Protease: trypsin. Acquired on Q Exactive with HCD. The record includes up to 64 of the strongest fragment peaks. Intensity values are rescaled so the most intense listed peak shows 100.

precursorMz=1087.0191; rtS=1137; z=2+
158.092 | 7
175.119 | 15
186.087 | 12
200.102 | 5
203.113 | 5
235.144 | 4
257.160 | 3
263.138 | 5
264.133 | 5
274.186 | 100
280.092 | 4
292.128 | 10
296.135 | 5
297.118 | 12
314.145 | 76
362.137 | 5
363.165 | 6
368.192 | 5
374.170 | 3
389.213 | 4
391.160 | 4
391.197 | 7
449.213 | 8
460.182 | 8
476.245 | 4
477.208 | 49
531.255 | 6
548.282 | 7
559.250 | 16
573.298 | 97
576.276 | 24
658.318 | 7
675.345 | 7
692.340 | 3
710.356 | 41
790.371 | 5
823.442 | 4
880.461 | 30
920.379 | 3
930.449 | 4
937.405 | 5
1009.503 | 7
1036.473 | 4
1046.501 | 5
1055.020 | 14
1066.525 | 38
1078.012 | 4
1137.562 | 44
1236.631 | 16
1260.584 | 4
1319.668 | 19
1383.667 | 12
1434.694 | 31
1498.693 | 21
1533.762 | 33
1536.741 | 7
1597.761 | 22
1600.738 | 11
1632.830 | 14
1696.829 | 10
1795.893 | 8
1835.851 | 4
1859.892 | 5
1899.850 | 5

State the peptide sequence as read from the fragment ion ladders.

The precursor appears at m/z 1087.0191 with charge 2+; its neutral mass is 2172.024 Da.

y series, reading in from the C-terminus, initial value water plus a proton (19.018):
y1 175.119: +156.101 = R
y2 274.186: +99.067 = V
y3 389.213: +115.027 = D
y4 476.245: +87.032 = S
y5 573.298: +97.053 = P
y6 710.356: +137.058 = H
y7 823.442: +113.086 = L/I
y8 880.461: +57.019 = G
y9 1009.503: +129.042 = E
y10 1066.525: +57.022 = G
y11 1137.562: +71.037 = A
y12 1236.631: +99.069 = V
y13 1383.667: +147.036 = M(+15.99)
y14 1498.693: +115.026 = D
y15 1597.761: +99.068 = V
y16 1696.829: +99.068 = V
y17 1859.892: +163.063 = Y
End of the y ladder to MH+: 313.14 = a stretch of undetermined residues

b series, read from the N-terminus, beginning at a proton (1.007):
b2 186.087: +185.080 = possibly A + N, or G + Q
b3 314.145: +128.058 = Q
b4 477.208: +163.063 = Y
b5 576.276: +99.068 = V
b6 675.345: +99.069 = V
b7 790.371: +115.026 = D
b8 937.405: +147.034 = M(+15.99)
b9 1036.473: +99.068 = V
b? 1600.738: +564.265 = a stretch of undetermined residues
b? 1899.850: +299.112 = a stretch of undetermined residues
From: last b ion; to: whole peptide (MH+ - H2O); difference: 255.17 = possibly R + V

What the steps support is (185.080 Da)QYVVDM[+15.9949]VAGEGLHPSDVR; they leave the rest open. Mass does not tell L from I, so L stands for either.

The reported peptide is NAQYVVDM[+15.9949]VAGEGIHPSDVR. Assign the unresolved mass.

The gap of 185.080 is NA, calculated 185.080.
Peptide mass: 2172.027 Da (calculated).

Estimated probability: 99%
Annotation:
175.119,y(1)
274.186,y(2)
389.213,y(3)
476.245,y(4)
573.298,y(5)
710.356,y(6)
823.442,y(7)
880.461,y(8)
1009.503,y(9)
1066.525,y(10)
1137.562,y(11)
1236.631,y(12)
1383.667,y(13)
692.340,y(13)++
1498.693,y(14)
1597.761,y(15)
1696.829,y(16)
1859.892,y(17)
930.449,y(17)++
186.087,b(2)
314.145,b(3)
477.208,b(4)
576.276,b(5)
675.345,b(6)
790.371,b(7)
937.405,b(8)
1036.473,b(9)
1600.738,b(15)
1899.850,b(18)
257.160,y(2)-NH3
1319.668,y(13)-CH4SO
1434.694,y(14)-CH4SO
1533.762,y(15)-CH4SO
1632.830,y(16)-CH4SO
1795.893,y(17)-CH4SO
296.135,b(3)-H2O
297.118,b(3)-NH3
460.182,b(4)-NH3
559.250,b(5)-NH3
658.318,b(6)-NH3
920.379,b(8)-NH3
1536.741,b(15)-CH4SO
1835.851,b(18)-CH4SO
158.092,a(2)
449.213,a(4)
548.282,a(5)
1055.020,precursor-CH4SO++
1078.012,precursor-H2O++
200.102,int. AQ
235.144,int. YV-CO
263.138,int. YV
264.133,int. QY-CO
292.128,int. QY
362.137,int. VDM[+15.9949]
363.165,int. AQY
391.197,int. QYV